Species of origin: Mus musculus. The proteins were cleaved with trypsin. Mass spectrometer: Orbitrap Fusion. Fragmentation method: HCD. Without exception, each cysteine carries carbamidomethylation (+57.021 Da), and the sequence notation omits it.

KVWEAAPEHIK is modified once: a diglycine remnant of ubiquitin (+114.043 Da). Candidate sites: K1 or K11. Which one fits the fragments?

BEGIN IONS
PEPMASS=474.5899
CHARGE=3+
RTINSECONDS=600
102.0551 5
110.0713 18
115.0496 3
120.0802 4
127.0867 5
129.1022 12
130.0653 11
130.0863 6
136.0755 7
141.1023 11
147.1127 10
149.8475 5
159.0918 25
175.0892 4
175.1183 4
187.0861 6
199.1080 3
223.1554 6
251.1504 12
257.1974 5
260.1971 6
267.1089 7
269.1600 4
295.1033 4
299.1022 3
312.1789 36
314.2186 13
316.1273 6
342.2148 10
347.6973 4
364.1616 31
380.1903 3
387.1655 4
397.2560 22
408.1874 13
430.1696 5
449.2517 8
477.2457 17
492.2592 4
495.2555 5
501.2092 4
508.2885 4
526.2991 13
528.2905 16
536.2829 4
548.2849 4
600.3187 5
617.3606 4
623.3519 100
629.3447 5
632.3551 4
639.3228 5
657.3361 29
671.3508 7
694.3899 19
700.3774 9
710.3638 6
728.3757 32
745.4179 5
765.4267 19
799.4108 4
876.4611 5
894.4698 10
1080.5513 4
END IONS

Answer: K1 (K[+114.0429]VWEAAPEHIK). The modification must be on K1, not on K11, to fit y5++ at 312.1789, y5+ at 623.3519 and b5+ at 728.3757.

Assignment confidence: near certain, 99%
Ion assignments: y1+ at 147.1127; y2+ at 260.1971; y3+ at 397.2560; y4+ at 526.2991; y5+ at 623.3519; y5++ at 312.1789; y6+ at 694.3899; y6++ at 347.6973; y7+ at 765.4267; y8+ at 894.4698; y9+ at 1080.5513; b2+ at 342.2148; b3+ at 528.2905; b4+ at 657.3361; b5+ at 728.3757; b6+ at 799.4108; y1-H2O+ at 129.1022; y1-NH3+ at 130.0863; y4-H2O+ at 508.2885; y8-H2O+ at 876.4611; b4-H2O+ at 639.3228; b5-H2O+ at 710.3638; a2+ at 314.2186; a4+ at 629.3447; a5+ at 700.3774; int HI-CO at 223.1554; int HI at 251.1504; int EH at 267.1089; int WE at 316.1273; int PEH at 364.1616; int EHI at 380.1903; int WEA at 387.1655; int PEHI at 477.2457; imm E at 102.0551; imm H at 110.0713; imm W at 159.0918